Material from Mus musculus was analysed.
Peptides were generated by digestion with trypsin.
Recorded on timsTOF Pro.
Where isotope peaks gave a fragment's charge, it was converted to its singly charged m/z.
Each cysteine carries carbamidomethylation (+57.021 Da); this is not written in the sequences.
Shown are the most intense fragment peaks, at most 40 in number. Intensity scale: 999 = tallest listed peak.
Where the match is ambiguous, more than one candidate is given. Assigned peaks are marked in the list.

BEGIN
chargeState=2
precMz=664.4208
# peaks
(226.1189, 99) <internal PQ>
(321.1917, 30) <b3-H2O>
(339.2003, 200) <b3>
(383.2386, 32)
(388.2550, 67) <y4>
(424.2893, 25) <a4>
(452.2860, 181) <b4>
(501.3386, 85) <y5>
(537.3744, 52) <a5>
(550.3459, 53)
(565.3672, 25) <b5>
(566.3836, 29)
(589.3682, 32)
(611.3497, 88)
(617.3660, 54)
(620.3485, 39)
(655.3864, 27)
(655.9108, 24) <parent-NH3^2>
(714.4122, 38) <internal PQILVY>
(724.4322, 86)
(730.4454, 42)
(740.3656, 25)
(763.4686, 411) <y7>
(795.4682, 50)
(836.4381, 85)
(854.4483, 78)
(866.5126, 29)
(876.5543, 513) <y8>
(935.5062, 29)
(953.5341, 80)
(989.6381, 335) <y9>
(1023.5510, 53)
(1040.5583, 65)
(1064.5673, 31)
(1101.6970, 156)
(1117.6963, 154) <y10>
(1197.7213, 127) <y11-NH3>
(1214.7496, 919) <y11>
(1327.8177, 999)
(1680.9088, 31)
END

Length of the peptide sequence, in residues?
Number of residues: 12.

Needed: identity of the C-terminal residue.
K, lysine.

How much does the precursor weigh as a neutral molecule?
1326.827 Da; that is (m/z − 1.00728) times 2.

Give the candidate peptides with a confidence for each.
{"LPQILVYLGALK": "99%"}

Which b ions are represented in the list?
b3, b4 and b5.

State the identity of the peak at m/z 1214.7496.
m/z 1214.7496 is identified as y11, representing the last 11 residues (PQILVYLGALK), charge 1+.

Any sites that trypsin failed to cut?
The peptide contains none.